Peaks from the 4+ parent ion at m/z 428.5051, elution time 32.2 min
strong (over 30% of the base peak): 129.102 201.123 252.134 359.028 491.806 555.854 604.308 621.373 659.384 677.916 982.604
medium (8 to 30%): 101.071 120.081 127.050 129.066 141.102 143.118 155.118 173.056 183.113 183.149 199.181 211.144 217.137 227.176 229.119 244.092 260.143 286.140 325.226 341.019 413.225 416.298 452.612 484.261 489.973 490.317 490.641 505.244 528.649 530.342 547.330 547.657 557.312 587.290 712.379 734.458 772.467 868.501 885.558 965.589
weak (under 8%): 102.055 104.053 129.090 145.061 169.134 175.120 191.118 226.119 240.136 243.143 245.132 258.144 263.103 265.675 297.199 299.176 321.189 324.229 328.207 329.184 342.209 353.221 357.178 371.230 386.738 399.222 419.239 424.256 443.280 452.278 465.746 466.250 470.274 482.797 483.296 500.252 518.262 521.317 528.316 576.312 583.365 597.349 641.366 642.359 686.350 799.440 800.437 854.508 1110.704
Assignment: AGDLLMKPLLENLRK
Confidence: high
Formula: C76H135N21O21S
Theoretical neutral mass: 1709.9862 Da
Mass error: +3.0 ppm
Bond coverage: 11 of 14
Species: Akkermansia muciniphila
Order not shown by the fragments: A1-G2, L13-K15
What each peak is: 416.298 is y3, 530.342 is y4, 265.675 is y4++, 659.384 is y5, 772.467 is y6, 386.738 is y6++, 885.558 is y7, 443.280 is y7++, 982.604 is y8, 491.806 is y8++, 328.207 is y8+++, 1110.704 is y9, 555.854 is y9++, 621.373 is y10++, 677.916 is y11++, 452.278 is y11+++, 734.458 is y12++, 489.973 is y12+++, 528.316 is y13+++, 129.066 is b2, 244.092 is b3, 357.178 is b4, 470.274 is b9++, 129.102 is y1-H2O, 642.359 is y5-NH3, 321.189 is y5-H2O++, 482.797 is y8-H2O++, 483.296 is y8-NH3++, 101.071 is a2, 329.184 is a4, 145.061 is GD-CO internal, 173.056 is GD internal, 183.149 is PL-CO internal, 199.181 is LL-CO internal, 201.123 is DL-CO internal, 211.144 is PL internal, 217.137 is LM-CO internal, 227.176 is LL internal, 229.119 is DL internal, 245.132 is LM internal, 260.143 is MK internal, 286.140 is GDL internal, 324.229 is PLL internal, 399.222 is GDLL internal, 102.055 is immonium E, 104.053 is immonium M, 452.612 is y11+++ isotope, 528.649 is y13+++ isotope

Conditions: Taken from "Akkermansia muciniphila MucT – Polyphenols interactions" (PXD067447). Sampled organism(s): Akkermansia muciniphila ATCC BAA-835. The sample: strain: MucT (ATCC BAA-835); material: cells; medium: basal medium; treatment: vehicle control; time: 21 h. Digested with trypsin. Precursors were fragmented using HCD; instrument: Orbitrap Exploris 480.